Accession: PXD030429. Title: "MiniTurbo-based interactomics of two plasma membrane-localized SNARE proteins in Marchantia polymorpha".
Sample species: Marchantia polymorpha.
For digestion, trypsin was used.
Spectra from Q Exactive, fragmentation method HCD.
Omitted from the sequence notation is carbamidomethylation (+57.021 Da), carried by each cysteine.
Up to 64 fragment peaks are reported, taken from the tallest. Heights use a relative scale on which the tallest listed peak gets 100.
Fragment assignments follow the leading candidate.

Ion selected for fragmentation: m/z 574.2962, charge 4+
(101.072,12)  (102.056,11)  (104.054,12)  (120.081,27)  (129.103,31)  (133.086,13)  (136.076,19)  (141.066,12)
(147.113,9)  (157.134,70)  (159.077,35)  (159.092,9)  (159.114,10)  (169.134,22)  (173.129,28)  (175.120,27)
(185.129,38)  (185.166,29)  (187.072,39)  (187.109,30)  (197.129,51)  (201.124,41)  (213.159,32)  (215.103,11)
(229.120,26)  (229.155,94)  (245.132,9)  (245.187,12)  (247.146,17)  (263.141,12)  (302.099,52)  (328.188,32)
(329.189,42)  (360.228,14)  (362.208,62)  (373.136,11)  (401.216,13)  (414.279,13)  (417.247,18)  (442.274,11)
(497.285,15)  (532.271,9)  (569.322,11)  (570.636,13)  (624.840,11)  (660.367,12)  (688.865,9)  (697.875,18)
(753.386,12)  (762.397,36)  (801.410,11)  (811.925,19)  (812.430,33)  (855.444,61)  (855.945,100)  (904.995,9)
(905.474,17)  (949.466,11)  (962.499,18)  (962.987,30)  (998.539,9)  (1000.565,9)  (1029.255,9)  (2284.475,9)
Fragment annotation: 175.120 [y1 +R], 417.247 [y3 +LE], 532.271 [y4 +D], 660.367 [y5 +K], 1000.565 [y8 +NLL], 569.322 [y9++ +H], 697.875 [y11++ +EQ], 762.397 [y12++ +E], 811.925 [y13++ +V], 855.444 [y14++ +S], 570.636 [y14+++], 904.995 [y15++ +V], 962.499 [y16++ +D], 185.129 [b2 +LA], 624.840 [y10-NH3++], 688.865 [y11-H2O++], 753.386 [b8-H2O], 157.134 [a2], 302.099 [internal DAD], 373.136 [internal ADAD], 101.072 [Imm-Q], 102.056 [Imm-E], 812.430 [y13++ isotope], 855.945 [y14++ isotope]
Leading candidate: LADADVSVEEQHNLLKDLER
Probability: 99%
Calculated monoisotopic mass: 2293.1550 Da | Precursor error: +0.3 ppm